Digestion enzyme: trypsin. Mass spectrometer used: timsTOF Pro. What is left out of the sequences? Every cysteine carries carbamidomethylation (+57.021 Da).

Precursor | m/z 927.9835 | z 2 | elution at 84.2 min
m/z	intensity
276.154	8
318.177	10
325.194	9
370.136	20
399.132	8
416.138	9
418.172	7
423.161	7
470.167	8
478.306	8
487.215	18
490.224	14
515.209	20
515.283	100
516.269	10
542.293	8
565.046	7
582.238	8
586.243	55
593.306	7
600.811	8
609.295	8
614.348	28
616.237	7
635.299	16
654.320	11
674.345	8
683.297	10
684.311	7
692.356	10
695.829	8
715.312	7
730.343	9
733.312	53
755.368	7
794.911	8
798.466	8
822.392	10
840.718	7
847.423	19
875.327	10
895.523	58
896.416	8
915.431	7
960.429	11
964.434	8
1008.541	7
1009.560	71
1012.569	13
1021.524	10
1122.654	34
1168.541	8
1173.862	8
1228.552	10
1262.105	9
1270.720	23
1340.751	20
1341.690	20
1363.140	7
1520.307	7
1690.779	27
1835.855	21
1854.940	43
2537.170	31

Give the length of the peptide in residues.
19 residues in total.

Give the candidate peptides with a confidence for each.
- DGAGDVAFINPLAVPAAEK (confidence 99%)

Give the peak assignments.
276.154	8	y2
318.177	10	internal VAF
325.194	9	?
370.136	20	?
399.132	8	?
416.138	9	b5
418.172	7	?
423.161	7	?
470.167	8	?
478.306	8	?
487.215	18	a6
490.224	14	?
515.209	20	b6
515.283	100	y5
516.269	10	?
542.293	8	?
565.046	7	?
582.238	8	?
586.243	55	b7
593.306	7	?
600.811	8	?
609.295	8	?
614.348	28	y6
616.237	7	?
635.299	16	?
654.320	11	?
674.345	8	?
683.297	10	?
684.311	7	?
692.356	10	?
695.829	8	?
715.312	7	b8-H2O
730.343	9	?
733.312	53	b8
755.368	7	?
794.911	8	?
798.466	8	y8
822.392	10	?
840.718	7	?
847.423	19	?
875.327	10	?
895.523	58	y9
896.416	8	?
915.431	7	?
960.429	11	b10
964.434	8	?
1008.541	7	?
1009.560	71	y10
1012.569	13	?
1021.524	10	?
1122.654	34	y11
1168.541	8	?
1173.862	8	?
1228.552	10	?
1262.105	9	?
1270.720	23	?
1340.751	20	y13
1341.690	20	?
1363.140	7	?
1520.307	7	?
1690.779	27	?
1835.855	21	?
1854.940	43	p
2537.170	31	?